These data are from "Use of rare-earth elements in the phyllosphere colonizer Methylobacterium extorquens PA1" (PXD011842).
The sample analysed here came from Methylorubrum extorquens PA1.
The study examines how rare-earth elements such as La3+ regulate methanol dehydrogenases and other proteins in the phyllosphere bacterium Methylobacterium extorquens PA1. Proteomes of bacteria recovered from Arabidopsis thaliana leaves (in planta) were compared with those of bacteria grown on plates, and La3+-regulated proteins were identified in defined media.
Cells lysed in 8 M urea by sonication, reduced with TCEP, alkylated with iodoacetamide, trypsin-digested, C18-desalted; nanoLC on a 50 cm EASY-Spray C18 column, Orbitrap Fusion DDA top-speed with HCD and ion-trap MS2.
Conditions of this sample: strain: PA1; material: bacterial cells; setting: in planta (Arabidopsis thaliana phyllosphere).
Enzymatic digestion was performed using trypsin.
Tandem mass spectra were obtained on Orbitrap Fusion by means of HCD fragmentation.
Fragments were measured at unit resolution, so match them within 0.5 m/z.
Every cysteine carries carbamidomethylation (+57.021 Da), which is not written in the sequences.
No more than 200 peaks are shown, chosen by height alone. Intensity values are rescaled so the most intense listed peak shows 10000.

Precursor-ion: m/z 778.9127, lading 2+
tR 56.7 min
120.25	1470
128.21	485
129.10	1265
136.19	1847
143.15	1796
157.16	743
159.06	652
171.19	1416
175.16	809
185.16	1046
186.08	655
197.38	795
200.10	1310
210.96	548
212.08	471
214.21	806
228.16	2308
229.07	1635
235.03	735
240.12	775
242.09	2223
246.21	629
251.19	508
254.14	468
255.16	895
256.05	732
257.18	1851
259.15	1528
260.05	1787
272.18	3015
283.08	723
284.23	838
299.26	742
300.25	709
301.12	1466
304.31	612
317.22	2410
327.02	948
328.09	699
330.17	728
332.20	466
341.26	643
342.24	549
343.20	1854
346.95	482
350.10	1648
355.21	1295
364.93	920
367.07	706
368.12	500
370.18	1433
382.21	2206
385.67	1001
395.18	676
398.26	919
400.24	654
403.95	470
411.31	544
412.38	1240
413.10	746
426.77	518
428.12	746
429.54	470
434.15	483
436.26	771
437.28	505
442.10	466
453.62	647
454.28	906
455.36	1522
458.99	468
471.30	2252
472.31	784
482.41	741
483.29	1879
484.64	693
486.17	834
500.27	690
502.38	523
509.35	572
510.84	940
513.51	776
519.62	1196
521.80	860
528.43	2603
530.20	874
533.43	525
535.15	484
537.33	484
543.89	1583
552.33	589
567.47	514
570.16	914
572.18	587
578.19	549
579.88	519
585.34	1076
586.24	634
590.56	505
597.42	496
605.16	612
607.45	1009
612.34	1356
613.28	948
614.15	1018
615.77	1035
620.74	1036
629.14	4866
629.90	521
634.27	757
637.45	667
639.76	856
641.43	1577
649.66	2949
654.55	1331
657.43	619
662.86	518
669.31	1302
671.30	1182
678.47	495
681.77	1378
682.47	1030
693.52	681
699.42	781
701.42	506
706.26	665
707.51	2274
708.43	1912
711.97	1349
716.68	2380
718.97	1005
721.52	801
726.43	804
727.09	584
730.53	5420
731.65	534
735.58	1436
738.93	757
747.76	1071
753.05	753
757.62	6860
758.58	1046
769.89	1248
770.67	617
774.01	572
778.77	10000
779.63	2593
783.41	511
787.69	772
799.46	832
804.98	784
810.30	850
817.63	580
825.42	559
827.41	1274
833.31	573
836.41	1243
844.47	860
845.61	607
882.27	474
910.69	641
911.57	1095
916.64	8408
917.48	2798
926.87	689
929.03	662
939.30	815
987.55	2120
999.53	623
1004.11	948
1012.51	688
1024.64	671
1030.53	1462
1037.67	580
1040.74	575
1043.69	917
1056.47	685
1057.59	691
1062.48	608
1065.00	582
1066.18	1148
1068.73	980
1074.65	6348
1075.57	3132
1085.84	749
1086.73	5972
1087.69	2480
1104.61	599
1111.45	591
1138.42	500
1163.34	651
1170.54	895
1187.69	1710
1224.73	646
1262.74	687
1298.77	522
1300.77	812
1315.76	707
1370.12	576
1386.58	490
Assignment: AAVQLSAWTTGQAPR
Estimated confidence: 0.99
Matched intensity: 31%
Protein match: Tungsten-containing formylmethanofuran dehydrogenase, subunit B (Mext_1827, A0ABF7PFG9)
Location: 223-237
Species: Methylorubrum extorquens
Residues the ladder does not order: none
Marked peaks: 916.64 y8 | 1074.65 y10 | 1086.73 b11 | 730.53 y7 | 629.14 y6 | 1075.57 y10 M+1 | 272.18 y2 | 917.48 y8 M+1 | 528.43 y5 | 1087.69 b11 M+1 | 471.30 y4 | 242.09 b3 | 987.55 y9 | 483.29 b5 | 343.20 y3 | 143.15 b2 | 1187.69 y11 | 641.43 b7 | 455.36 a5 | 370.18 b4 | 827.41 b8 | 769.89 p-H2O++ | 175.16 y1 | 214.21 a3 | 472.31 y4 M+1 | 157.16 y1-H2O | 1315.76 y12 | 1012.51 b10-NH3 | 159.06 immonium W | 552.33 b6-H2O | 731.65 y7 M+1 | 1298.77 y12-NH3 | 254.14 y2-H2O